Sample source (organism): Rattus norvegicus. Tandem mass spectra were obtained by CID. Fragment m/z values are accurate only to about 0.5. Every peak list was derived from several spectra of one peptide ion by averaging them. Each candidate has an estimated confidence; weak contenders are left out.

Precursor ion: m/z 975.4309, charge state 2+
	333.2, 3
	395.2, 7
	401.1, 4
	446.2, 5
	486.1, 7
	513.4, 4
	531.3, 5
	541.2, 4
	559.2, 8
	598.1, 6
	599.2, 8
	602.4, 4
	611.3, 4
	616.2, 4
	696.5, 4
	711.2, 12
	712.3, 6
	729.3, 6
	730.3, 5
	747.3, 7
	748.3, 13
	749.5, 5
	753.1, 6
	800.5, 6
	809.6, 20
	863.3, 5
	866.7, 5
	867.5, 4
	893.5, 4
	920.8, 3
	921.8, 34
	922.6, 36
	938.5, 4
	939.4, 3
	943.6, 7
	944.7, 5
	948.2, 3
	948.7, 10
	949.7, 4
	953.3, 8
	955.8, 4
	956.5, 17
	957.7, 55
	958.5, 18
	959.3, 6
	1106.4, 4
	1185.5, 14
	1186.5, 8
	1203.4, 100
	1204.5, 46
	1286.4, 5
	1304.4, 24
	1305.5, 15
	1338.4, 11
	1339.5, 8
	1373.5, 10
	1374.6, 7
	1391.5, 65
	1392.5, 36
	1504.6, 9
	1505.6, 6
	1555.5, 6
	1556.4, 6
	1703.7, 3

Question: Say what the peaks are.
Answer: y10 = 1203.4, y12 = 1391.5, y10 isotope = 1204.5, y12 isotope = 1392.5, y11 = 1304.4, y14^2+ = 809.6, y11 isotope = 1305.5, y10-H2O or b11-NH3 = 1185.5, y6 = 748.3, y12-H2O = 1373.5, y13 = 1504.6, b5 = 559.2, b12 = 1339.5, b7 = 747.3, y3 = 395.2, b14 = 1555.5, y13 isotope = 1505.6, b14 isotope = 1556.4, b7-H2O = 729.3, b9 = 959.3, a5 = 531.3, b4 = 446.2, y7 = 863.3, y11-H2O = 1286.4, y9 = 1106.4, y5 = 611.3, b5-H2O = 541.2, y10^2+ = 602.4

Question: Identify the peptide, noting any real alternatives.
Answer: GC[+57.0215]DLISTPDQDHTDFTK
Assignment confidence: 99%

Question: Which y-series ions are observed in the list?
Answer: y3, y5, y6, y7, y9, y10, y11, y12, y13 and y14.

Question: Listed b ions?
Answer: b4, b5, b7, b9, b12 and b14.

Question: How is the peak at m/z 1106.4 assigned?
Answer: The peak at m/z 1106.4 is assigned to y9, which represents the last 9 residues (DQDHTDFTK), charge 1+.

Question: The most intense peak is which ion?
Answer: The signal at m/z 1203.4 corresponds to y10, namely the last 10 residues (PDQDHTDFTK), charge 1+.